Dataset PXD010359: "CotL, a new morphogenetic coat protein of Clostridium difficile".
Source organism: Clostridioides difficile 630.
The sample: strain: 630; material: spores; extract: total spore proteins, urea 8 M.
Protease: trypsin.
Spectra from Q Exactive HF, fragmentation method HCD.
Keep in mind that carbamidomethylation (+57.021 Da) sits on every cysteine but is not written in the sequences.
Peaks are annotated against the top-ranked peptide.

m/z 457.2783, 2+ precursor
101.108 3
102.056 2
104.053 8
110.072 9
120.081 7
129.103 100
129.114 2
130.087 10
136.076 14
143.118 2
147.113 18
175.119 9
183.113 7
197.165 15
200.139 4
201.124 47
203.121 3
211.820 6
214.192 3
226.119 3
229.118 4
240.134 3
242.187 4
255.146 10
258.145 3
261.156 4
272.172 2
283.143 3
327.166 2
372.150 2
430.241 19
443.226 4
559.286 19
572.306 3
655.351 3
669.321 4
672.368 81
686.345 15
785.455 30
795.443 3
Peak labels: y1 +R = 175.119, y2 +P = 272.172, y4 +GT = 430.241, y5 +E = 559.286, y6 +L = 672.368, y7 +I = 785.455, b2 +KI = 242.187, y2-NH3 = 255.146, y6-NH3 = 655.351, a1 = 101.108, a2 = 214.192, E immonium = 102.056, R immonium = 129.114
Match: KILEGTPR
Confidence in the match: 0.99
Molecular formula: C40H72N12O12
Calculated mass: 912.5393 Da
Mass error: +3.0 ppm
Matched intensity: 38%
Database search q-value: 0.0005
Protein match: Energy-coupling factor transporter ATP-binding protein EcfA1 (ecfA1, Q18CJ0)
Location: 220-227
Species: Clostridioides difficile
Precursor neutral mass: 912.542 Da
Stretches of unproven order: G5-T6